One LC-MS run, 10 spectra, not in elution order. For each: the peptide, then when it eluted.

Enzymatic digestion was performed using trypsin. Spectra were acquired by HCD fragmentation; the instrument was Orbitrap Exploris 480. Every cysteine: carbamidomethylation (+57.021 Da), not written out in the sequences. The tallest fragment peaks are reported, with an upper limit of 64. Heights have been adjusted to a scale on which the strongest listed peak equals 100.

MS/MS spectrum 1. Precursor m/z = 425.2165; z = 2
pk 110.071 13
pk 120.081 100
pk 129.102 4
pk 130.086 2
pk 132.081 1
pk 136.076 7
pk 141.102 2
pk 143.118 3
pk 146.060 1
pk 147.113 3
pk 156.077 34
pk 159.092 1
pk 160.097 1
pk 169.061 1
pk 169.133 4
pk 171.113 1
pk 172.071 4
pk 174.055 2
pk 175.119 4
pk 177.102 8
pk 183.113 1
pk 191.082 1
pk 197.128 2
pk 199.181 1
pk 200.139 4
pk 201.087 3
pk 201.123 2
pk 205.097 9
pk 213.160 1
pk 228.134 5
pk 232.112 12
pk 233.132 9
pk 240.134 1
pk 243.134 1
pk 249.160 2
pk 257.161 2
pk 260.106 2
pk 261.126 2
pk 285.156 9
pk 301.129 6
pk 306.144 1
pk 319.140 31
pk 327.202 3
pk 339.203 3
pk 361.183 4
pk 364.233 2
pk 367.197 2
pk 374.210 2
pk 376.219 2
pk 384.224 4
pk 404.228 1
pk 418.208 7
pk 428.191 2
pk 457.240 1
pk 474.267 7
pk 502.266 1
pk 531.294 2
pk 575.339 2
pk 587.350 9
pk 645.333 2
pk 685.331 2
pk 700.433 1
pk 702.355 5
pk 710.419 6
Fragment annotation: imm F at 120.081; y1 at 156.077; b3 at 319.140; imm H at 110.071; GNI internal at 285.156; b2 at 205.097; a2 at 177.102; y3 at 418.208; imm Y at 136.076; b3-H2O at 301.129; y6 at 702.355; NI internal at 228.134; GNIV internal at 384.224; NI-CO internal at 200.139; GN internal at 172.071; NIV internal at 327.202; y6-NH3 at 685.331; y5 at 645.333; b5 at 531.294; IV internal at 213.160
Call: FGNIVYH
Confidence in the match: 98%
tR = 50.5 min

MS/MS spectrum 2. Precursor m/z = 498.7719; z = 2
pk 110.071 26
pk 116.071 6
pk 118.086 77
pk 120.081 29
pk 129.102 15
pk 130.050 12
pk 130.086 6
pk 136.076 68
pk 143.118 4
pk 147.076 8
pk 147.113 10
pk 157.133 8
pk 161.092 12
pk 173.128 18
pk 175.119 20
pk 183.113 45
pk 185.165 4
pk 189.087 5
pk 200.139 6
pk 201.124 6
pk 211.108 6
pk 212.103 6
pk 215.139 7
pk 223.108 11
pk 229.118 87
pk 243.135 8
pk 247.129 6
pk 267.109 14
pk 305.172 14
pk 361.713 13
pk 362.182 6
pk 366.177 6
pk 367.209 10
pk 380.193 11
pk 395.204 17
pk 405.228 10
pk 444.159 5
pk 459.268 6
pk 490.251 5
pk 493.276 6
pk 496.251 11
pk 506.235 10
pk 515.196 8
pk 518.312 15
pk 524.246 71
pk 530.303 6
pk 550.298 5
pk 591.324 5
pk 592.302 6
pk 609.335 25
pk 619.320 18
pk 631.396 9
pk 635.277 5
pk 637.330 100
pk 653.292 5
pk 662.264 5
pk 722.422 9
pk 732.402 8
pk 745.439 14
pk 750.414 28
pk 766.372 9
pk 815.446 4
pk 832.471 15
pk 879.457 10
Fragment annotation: b6 at 637.330; y2-H2O at 229.118; y1 at 118.086; b5 at 524.246; TV-H2O internal at 183.113; b7 at 750.414; imm H at 110.071; a6 at 609.335; TV-CO internal at 173.128; b6-H2O at 619.320; b4 at 395.204; HE internal at 267.109; a5 at 496.251; HEL internal at 380.193; b8 at 879.457; a4 at 367.209; b5-H2O at 506.235; a7 at 722.422; EL internal at 243.135; b7-H2O at 732.402; EL-CO internal at 215.139; y2 at 247.129; VHE internal at 366.177; HELI internal at 493.276; HEL-H2O internal at 362.182; TV internal at 201.124
Call: GTVHELIEV
Confidence in the match: 99%
tR = 57.0 min

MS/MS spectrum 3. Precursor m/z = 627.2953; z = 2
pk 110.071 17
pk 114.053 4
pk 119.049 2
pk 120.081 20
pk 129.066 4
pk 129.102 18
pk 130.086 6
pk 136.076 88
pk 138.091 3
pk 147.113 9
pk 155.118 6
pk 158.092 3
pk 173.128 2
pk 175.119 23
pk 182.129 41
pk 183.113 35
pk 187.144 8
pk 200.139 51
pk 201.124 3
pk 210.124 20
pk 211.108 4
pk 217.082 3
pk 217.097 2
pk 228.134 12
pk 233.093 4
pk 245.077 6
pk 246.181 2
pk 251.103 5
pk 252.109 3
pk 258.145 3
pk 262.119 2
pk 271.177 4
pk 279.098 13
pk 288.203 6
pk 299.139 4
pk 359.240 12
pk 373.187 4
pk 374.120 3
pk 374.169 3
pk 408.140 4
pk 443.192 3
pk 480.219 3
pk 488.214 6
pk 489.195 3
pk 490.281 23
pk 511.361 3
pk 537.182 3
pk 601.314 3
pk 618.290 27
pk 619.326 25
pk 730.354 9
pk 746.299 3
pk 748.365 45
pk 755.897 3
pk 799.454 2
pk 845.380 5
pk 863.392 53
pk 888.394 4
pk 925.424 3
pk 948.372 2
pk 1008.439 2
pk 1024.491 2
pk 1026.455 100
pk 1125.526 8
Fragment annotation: y8 at 1026.455; imm Y at 136.076; y7 at 863.392; a2 at 200.139; y6 at 748.365; p-H2O++ at 618.290; y5 at 619.326; y1 at 175.119; y4 at 490.281; b2-H2O at 210.124; YD internal at 279.098; b2 at 228.134; y3 at 359.240; y6-H2O at 730.354; y9 at 1125.526; y2 at 288.203; DE internal at 245.077; b4-H2O at 488.214; YD-CO internal at 251.103; y7-H2O at 845.380; y2-NH3 at 271.177; b2-NH3 at 211.108; b3-H2O at 373.187; YDE internal at 408.140; b4-NH3 at 489.195; DEE internal at 374.120; YDEE internal at 537.182; y5-H2O at 601.314; DE-CO internal at 217.082; y1-NH3 at 158.092; b3-NH3 at 374.169; b6-H2O at 746.299; b8-H2O at 948.372; y8-H2O at 1008.439
Call: QVYDEEMALR
Confidence in the match: 99%
tR = 52.3 min

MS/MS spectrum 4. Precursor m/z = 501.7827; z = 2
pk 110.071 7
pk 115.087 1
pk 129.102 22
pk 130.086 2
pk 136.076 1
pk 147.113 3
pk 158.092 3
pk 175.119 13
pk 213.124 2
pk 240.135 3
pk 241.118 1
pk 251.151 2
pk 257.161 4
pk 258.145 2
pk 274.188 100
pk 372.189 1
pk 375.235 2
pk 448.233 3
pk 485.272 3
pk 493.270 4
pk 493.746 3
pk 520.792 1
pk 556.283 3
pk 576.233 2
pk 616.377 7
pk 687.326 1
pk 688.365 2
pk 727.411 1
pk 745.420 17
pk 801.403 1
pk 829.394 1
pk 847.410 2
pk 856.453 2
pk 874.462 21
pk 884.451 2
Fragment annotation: y7 at 874.462; y6 at 745.420; y1 at 175.119; y5 at 616.377; p-NH3++ at 493.270; b2-H2O at 240.135; y1-NH3 at 158.092; y7-H2O at 856.453; y3 at 375.235; b2 at 258.145; b2-NH3 at 241.118; y6-H2O at 727.411
Call: KEELQSIR
Confidence in the match: 99%
tR = 37.2 min

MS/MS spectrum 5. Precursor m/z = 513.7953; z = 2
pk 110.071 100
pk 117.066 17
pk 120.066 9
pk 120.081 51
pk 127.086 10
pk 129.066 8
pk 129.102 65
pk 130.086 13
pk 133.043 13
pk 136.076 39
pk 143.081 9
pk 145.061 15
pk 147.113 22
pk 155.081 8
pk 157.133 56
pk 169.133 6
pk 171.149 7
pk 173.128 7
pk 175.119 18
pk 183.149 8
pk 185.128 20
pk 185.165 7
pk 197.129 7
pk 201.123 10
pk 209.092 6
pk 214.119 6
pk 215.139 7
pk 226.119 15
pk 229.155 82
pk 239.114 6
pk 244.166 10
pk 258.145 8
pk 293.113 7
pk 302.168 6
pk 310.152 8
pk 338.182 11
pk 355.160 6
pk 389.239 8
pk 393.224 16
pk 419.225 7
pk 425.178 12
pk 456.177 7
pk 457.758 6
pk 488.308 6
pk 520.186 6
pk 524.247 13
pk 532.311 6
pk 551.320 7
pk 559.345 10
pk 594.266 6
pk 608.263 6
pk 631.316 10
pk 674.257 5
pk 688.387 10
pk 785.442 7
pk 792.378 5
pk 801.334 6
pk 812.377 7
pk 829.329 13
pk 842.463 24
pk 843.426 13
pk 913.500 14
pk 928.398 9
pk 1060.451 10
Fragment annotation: y1-H2O at 129.102; a2 at 157.133; y8 at 842.463; y1 at 147.113; b2 at 185.128; y7++ at 393.224; AGP internal at 226.119; y9 at 913.500; y1-NH3 at 130.086; y6 at 688.387; y5 at 559.345; y3 at 389.239; y2-H2O at 258.145; y7 at 785.442; AGPE internal at 355.160; y4 at 488.308
Call: LAGPEAVLEK
Confidence in the match: 99%
tR = 53.4 min

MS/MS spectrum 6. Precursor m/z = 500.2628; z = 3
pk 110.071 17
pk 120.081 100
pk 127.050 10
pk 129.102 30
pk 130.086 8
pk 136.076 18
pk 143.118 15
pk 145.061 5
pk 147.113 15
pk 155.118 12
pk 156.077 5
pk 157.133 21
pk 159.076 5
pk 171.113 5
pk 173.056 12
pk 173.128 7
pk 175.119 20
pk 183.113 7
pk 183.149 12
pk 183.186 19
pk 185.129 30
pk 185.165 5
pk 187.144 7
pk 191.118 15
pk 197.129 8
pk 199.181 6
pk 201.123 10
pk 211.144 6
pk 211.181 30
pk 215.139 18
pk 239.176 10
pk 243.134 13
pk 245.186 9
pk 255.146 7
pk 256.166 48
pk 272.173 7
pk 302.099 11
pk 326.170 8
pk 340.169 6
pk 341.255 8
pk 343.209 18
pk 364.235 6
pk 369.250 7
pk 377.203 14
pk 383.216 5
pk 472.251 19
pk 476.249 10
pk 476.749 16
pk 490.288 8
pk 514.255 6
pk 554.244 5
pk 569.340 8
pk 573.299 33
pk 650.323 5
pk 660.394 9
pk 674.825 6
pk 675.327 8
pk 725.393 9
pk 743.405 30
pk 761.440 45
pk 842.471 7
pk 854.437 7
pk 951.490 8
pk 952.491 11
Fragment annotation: y5 at 573.299; y7 at 743.405; y1 at 175.119; y4 at 472.251; y3 at 343.209; b2 at 173.056; b3 at 302.099; y7-H2O at 725.393; y8 at 842.471; y2-NH3 at 255.146; y2 at 272.173; a2 at 145.061
Call: GDEIEIVGLTEAPR
Confidence in the match: 99%
tR = 63.3 min

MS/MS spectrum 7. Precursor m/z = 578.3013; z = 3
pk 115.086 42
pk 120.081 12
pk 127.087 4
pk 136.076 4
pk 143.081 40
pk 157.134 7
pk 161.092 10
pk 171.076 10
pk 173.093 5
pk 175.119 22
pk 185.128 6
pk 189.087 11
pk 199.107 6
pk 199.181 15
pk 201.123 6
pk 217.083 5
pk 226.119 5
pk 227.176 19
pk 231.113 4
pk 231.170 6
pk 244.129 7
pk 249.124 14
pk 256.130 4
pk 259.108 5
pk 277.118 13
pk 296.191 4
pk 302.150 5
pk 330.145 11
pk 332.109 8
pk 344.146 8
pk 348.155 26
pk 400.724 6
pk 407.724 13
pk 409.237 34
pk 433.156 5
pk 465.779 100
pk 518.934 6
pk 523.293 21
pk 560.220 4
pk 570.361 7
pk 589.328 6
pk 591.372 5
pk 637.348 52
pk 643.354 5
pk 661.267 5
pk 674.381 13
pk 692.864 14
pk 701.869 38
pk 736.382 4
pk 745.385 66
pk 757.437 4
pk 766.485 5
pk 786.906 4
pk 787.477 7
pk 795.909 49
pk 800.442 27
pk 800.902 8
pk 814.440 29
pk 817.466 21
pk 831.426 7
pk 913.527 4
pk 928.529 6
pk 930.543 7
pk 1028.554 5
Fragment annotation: y7++ at 465.779; y12++ at 745.385; y10++ at 637.348; y13++ at 795.909; a2 at 115.086; b2 at 143.081; y11++ at 701.869; y6++ at 409.237; y6-NH3 at 800.442; y1 at 175.119; y8++ at 523.293; y6 at 817.466; y11-H2O++ at 692.864; EF-CO internal at 249.124; EF internal at 277.118; imm F at 120.081; TS internal at 189.087; TS-H2O internal at 171.076; TS-CO internal at 161.092; SED internal at 332.109; DLD internal at 344.146; b3 at 244.129; y14++ at 831.426; y7 at 930.543; y6-NH3++ at 400.724; b3-H2O at 226.119; SE internal at 217.083; y4 at 591.372; AT internal at 173.093; EF-H2O internal at 259.108; y8-NH3 at 1028.554; PEFLR internal at 643.354; TSED internal at 433.156; y12-H2O++ at 736.382; y4++ at 296.191; y13-H2O++ at 786.906; y7-NH3 at 913.527
Call: AATSEDLDIPEFLRR
Confidence in the match: 99%
tR = 63.4 min

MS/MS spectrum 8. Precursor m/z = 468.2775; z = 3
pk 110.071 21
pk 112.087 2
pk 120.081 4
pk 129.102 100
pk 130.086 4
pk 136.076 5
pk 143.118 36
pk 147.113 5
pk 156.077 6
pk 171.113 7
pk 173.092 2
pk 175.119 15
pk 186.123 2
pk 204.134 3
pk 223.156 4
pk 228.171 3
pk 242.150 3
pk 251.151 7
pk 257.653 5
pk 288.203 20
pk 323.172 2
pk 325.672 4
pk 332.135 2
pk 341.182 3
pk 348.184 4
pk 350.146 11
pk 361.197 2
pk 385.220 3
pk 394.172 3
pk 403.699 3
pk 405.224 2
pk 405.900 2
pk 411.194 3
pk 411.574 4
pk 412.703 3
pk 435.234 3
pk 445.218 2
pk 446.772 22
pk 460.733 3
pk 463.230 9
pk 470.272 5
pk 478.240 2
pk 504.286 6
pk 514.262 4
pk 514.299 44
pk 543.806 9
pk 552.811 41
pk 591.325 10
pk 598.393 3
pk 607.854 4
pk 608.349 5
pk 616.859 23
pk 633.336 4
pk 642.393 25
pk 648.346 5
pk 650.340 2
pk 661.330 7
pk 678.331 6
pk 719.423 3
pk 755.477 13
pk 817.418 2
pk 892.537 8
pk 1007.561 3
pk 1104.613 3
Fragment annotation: y4 at 514.299; y9++ at 552.811; a2 at 143.118; y5 at 642.393; y10++ at 616.859; y7++ at 446.772; imm H at 110.071; y2 at 288.203; y1 at 175.119; y6 at 755.477; PDH internal at 350.146; PDHLK internal at 591.325; y9-H2O++ at 543.806; PDHL internal at 463.230; y7 at 892.537; HL internal at 251.151; b2 at 171.113; y8++ at 504.286; b6 at 648.346; y4++ at 257.653; y10-NH3++ at 608.349; y10-H2O++ at 607.854; y10+++ at 411.574; HL-CO internal at 223.156; y9 at 1104.613; VK internal at 228.171; y8 at 1007.561; KPD internal at 341.182; imm R-NH3 at 112.087; KPDH internal at 478.240
Call: AVKPDHLKPELR
Confidence in the match: 99%
tR = 39.4 min

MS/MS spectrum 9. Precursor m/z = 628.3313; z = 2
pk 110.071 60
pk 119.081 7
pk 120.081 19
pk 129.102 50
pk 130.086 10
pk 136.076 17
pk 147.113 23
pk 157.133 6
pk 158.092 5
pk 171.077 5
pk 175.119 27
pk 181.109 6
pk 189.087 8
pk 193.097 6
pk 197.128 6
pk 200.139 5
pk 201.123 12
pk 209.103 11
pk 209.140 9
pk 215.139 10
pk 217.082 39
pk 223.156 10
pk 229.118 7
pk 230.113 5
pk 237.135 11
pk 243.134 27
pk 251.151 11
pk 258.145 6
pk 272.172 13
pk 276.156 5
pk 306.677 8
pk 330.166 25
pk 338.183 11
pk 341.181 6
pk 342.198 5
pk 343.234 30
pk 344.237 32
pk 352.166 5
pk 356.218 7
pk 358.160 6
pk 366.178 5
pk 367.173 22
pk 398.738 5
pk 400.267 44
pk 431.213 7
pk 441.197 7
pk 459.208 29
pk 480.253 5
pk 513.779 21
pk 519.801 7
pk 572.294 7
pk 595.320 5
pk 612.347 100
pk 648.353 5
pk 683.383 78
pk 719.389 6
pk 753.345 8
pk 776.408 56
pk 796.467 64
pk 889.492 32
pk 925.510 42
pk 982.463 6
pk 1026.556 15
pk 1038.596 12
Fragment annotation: imm H at 110.071; y7 at 776.408; y8 at 889.492; y1 at 175.119; b3 at 367.173; y9++ at 513.779; y9 at 1026.556; y6 at 719.389; b4 at 480.253; y5 at 648.353; y1-NH3 at 158.092; b2 at 230.113
Call: TQHLGAMLTQR
Confidence in the match: 99%
tR = 46.5 min

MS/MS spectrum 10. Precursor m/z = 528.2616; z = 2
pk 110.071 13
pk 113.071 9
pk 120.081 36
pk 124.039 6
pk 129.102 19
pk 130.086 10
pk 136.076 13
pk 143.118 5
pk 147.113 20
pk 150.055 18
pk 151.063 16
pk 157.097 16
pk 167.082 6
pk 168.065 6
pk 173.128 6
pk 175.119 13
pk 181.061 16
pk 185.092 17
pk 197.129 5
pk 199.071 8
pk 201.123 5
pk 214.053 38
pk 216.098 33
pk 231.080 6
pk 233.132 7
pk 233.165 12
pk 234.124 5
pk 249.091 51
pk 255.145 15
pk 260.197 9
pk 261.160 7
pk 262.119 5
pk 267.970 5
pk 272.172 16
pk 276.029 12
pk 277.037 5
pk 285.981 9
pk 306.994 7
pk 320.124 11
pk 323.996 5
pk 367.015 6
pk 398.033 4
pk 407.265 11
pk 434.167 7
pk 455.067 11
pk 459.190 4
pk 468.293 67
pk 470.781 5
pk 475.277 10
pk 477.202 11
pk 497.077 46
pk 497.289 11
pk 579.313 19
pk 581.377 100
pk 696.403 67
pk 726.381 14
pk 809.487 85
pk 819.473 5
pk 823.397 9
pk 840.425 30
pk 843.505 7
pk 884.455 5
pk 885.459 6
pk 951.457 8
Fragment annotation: imm F at 120.081; b2 at 216.098; y7 at 840.425; y1 at 147.113; y1-H2O at 129.102; y5 at 579.313; y6 at 726.381; y3 at 407.265; FGD internal at 320.124; y1-NH3 at 130.086; y2 at 260.197; y7-NH3 at 823.397; b2-NH3 at 199.071; y8-NH3 at 951.457; NFGD internal at 434.167
Call: SQNFGDFLK
Confidence in the match: 99%
tR = 58.8 min